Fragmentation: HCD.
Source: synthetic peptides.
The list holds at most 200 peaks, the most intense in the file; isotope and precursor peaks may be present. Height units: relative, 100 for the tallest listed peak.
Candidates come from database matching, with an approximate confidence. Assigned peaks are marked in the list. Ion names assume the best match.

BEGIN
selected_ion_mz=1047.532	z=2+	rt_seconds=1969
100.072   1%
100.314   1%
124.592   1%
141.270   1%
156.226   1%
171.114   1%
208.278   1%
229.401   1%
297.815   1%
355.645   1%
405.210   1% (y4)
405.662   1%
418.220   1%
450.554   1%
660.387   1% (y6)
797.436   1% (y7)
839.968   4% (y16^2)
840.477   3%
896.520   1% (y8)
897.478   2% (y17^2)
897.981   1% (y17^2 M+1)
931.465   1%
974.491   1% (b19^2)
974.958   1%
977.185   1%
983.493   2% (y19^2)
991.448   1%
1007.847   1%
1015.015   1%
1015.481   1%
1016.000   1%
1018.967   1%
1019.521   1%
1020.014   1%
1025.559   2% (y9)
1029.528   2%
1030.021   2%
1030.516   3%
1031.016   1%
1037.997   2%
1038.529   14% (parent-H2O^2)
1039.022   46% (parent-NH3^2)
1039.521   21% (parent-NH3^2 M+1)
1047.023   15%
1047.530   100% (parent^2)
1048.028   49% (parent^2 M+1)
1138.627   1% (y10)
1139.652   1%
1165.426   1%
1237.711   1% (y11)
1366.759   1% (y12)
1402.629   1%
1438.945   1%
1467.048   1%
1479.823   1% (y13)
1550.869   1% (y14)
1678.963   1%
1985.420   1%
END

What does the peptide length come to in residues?
Residue count: 20.

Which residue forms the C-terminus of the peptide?
The residue is lysine (K).

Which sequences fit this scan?
1. QGDDGAALEVIEVHRVGNSK | confident, 99%

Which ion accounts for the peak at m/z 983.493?
mz=983.493; ion=y19^2; description=the last 19 residues (GDDGAALEVIEVHRVGNSK), charge 2+

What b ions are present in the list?
b19.

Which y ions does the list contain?
y4, y6, y7, y8, y9, y10, y11, y12, y13, y14, y16, y17 and y19.